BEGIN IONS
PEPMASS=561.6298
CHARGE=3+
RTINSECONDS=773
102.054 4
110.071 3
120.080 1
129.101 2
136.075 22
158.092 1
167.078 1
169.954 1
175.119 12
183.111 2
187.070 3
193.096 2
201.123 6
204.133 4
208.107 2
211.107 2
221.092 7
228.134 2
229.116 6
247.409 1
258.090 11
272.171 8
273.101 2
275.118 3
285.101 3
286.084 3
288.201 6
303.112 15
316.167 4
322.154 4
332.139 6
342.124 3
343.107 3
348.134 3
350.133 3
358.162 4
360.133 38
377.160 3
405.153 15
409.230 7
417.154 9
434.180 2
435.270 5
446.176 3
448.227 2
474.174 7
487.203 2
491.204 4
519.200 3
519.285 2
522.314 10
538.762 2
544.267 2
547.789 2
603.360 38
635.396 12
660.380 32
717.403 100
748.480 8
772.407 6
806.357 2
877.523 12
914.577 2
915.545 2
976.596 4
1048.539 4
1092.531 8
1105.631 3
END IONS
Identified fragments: 102.054: Imm-E; 110.071: Imm-H; 136.075: Imm-Y; 158.092: y1-NH3; 175.119: y1; 193.096: a2; 221.092: b2; 272.171: y2; 350.133: b3; 358.162: internal EVE; 409.230: y3; 487.203: internal EVEE; 522.314: y4; 635.396: y5; 748.480: y6; 806.357: b7; 877.523: y7; 976.596: y8; 1105.631: y9
Leading candidate: YGEVEEVEILLHPR
Posterior probability: 99%
Error: +0.0 ppm; Intensity explained: 24%; Backbone bonds with an ion: 11 of 13

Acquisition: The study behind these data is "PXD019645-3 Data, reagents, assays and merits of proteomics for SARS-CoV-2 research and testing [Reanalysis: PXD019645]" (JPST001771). Sample conditions: material: cells. Enzymatic digestion was performed using trypsin. Instrument = Orbitrap Fusion Lumos.